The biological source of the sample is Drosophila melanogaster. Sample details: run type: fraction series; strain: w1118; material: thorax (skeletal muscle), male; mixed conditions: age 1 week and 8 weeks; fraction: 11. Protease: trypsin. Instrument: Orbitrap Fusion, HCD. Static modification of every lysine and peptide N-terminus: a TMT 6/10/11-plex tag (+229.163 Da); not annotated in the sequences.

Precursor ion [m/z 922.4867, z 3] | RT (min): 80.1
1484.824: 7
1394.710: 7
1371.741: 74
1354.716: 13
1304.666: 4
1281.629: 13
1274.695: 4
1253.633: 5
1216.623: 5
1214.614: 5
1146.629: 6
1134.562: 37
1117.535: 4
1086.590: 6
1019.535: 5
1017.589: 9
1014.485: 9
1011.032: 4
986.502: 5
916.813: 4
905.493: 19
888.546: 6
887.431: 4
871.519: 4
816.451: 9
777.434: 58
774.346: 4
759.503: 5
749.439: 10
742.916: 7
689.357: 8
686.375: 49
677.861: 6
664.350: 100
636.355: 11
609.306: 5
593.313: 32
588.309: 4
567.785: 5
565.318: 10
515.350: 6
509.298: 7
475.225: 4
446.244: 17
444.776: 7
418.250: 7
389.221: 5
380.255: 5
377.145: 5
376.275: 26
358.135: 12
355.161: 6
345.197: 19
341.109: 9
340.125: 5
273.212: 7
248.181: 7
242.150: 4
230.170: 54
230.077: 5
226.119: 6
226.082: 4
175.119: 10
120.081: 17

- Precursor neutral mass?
  Using (m/z − 1.00728) × 3, the mass is 2764.438 Da.

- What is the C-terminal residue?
  K = lysine.

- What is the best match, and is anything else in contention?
  DTFAIQNDFLPQEEEQVRK
Match probability: 99%

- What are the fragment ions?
  664.35 b4, 1371.74 y9, 777.43 b5, 230.17 cleaved tag, 686.38 y9(2+), 1134.56 b8, 593.31 b3, 376.28 y1, 345.20 b1, 905.49 b6, 120.08 immonium F, 446.24 b2, 1354.72 y9-NH3, 1281.63 b9, 358.14 int QND, 636.36 a4, 565.32 a3, 749.44 a5, 1017.59 y6, 816.45 y11(2+), 418.25 a2, 742.92 y10(2+), 1484.82 y10, 509.30 y6(2+), 1394.71 b10, 444.78 y5(2+), 226.12 int PQ, 677.86 y9-NH3(2+), 888.55 y5, 1146.63 y7, 355.16 int PQE, 515.35 y2-NH3, 1253.63 a9, 377.15 int NDF, 759.50 y4, 230.08 int ND, 986.50 y14-NH3(2+), 380.26 y4(2+), 1019.54 b7, 916.81 prec-NH3(3+), 1274.70 y8, 1117.54 b8-NH3, 242.15 int IQ, 871.52 y5-NH3